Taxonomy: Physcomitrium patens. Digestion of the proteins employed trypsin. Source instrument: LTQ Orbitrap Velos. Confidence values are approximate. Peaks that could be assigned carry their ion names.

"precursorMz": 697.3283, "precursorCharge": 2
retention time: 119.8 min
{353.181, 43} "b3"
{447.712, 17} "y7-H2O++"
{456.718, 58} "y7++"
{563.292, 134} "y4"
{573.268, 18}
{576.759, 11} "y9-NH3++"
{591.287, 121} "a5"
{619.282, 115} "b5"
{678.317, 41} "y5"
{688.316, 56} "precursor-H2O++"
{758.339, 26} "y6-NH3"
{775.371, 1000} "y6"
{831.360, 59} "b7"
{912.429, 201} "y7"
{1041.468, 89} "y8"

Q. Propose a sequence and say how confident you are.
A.
#1 [Gln->pyro-Glu]-QLQEHPDTWTR, high

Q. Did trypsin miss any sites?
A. None.

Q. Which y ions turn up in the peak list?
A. y4, y5, y6, y7 and y8.

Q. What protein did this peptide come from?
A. Importin N-terminal domain-containing protein (LOC112285513, A0A2K1L921), residues 42 to 52; number of other genes with the same peptide: 2.